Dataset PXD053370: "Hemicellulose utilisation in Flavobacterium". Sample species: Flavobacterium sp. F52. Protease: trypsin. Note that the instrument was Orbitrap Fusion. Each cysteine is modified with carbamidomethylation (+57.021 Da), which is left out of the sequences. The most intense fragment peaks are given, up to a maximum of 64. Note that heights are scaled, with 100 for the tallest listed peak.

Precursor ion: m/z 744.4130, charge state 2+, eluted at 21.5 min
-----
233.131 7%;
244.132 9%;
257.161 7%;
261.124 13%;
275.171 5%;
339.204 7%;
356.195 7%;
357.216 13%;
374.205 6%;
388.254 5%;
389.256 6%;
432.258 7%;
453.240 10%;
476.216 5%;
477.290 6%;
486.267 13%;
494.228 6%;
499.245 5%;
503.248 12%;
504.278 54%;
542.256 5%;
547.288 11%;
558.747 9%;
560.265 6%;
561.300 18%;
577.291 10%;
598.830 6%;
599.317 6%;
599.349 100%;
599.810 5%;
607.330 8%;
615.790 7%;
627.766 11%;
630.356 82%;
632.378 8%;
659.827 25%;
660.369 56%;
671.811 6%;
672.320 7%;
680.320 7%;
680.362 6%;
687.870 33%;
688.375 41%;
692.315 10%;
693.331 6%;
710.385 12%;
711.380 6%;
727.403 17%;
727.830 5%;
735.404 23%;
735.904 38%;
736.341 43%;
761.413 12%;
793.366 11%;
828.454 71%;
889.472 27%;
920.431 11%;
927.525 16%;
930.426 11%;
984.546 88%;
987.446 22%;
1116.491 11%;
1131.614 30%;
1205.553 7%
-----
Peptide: IDKFGVTQPNIQK 99%
Modified residues: none
Elemental formula: C67H110N18O20
Share of listed intensity explained: 69%
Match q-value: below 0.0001
Protein: Multifunctional fusion protein (secD, A0ABY0LKE6)
Observed mass: 1486.811 Da
Marked peaks: 257.161 [y2-H2O] | 275.171 [y2] | 339.204 [b3-H2O] | 356.195 [NIQ internal] | 357.216 [b3] | 388.254 [y3] | 432.258 [KFGV internal] | 486.267 [b4-H2O] | 504.278 [b4] | 561.300 [b5] | 599.349 [y5] | 607.330 [b11++] | 630.356 [y11++] | 632.378 [a6] | 660.369 [b6] | 687.870 [y12++] | 688.375 [y12++ 13C] | 710.385 [y6-NH3] | 727.403 [y6] | 735.404 [parent-H2O++] | 735.904 [parent-NH3++] | 761.413 [b7] | 828.454 [y7] | 889.472 [b8] | 927.525 [y8] | 984.546 [y9] | 1131.614 [y10]